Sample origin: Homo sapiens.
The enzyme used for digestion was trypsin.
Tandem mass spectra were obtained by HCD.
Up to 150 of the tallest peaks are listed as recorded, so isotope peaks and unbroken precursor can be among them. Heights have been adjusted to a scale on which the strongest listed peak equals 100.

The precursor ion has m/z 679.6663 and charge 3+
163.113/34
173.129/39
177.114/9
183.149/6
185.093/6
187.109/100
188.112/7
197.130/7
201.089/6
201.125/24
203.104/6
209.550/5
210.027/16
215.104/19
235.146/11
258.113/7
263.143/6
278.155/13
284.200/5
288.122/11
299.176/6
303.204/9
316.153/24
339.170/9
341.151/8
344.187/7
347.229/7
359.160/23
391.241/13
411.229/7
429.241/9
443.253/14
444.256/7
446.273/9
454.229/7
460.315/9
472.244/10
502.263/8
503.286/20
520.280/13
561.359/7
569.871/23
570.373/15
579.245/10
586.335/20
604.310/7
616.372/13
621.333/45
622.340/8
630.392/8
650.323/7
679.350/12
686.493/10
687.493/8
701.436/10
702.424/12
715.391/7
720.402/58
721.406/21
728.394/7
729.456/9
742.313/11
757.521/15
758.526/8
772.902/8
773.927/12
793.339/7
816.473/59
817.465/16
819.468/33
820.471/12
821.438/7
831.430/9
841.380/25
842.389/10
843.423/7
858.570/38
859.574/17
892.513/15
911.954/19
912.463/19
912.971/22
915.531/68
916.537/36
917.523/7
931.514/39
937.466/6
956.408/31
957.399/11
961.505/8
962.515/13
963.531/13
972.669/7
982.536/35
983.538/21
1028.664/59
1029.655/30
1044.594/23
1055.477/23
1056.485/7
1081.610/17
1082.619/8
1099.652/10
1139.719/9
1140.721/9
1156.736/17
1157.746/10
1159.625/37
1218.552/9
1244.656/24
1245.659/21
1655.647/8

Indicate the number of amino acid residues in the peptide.
Peptide length = 17 residues.

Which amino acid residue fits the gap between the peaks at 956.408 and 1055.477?
A gap of 99.069 fits valine (V), residue mass 99.068.

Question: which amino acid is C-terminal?
K, that is, lysine.

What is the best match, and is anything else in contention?
* DVYDDGKYVYVVTELMK [very high]

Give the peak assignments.
a(2) at 187.109 | a(2)+i at 188.112 | b(2) at 215.104 | y(2) at 278.155 | internal TEL at 344.187 | y(3) at 391.241 | internal VTEL at 443.253 | internal VTEL+i at 444.256 | y(4)-H2O at 502.263 | y(4) at 520.280 | y(5)-NH3 at 604.310 | y(5) at 621.333 | y(5)+i at 622.340 | y(12)^2 at 715.391 | y(6) at 720.402 | y(6)+i at 721.406 | y(13)^2 at 772.902 | b(7) at 793.339 | y(7) at 819.468 | y(7)+i at 820.471 | y(15)^2 at 911.954 | y(15)^2+i at 912.463 | y(15)^2+2i at 912.971 | b(8) at 956.408 | y(16)^2 at 961.505 | y(8) at 982.536 | y(8)+i at 983.538 | b(9) at 1055.477 | b(9)+i at 1056.485 | y(9) at 1081.610 | y(9)+i at 1082.619 | b(10) at 1218.552 | y(10) at 1244.656 | y(10)+i at 1245.659

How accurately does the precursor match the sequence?
A theoretical m/z of 679.6677 puts the error at -2.0 ppm.